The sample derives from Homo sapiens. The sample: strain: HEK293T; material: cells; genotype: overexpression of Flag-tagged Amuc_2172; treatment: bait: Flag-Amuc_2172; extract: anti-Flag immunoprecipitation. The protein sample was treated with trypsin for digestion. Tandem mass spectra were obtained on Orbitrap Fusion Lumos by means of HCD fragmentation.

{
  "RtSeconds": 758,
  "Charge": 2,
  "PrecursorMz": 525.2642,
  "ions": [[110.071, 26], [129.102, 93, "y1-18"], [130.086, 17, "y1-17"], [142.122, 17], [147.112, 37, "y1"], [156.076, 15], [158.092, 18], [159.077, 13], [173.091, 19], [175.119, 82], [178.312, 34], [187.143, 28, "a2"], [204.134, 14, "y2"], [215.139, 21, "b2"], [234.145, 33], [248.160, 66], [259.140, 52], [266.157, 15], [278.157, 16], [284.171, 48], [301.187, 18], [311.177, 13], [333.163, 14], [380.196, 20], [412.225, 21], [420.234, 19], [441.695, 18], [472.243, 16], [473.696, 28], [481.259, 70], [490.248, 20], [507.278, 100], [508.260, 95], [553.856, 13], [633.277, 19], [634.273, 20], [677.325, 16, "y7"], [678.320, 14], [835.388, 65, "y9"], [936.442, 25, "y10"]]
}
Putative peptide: LTGTSNNSAGK
ID confidence: almost certain, 99%
Could also be: none close
Molecular formula: C41H72N14O18; Theoretical neutral mass: 1048.5149 Da; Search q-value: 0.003; Source protein: C-myc promoter-binding protein (DENND4A, Q7Z401); Location: 967-977; Precursor neutral mass: 1048.514 Da; Order not fixed by the main ion series: G3-T4, S5-A9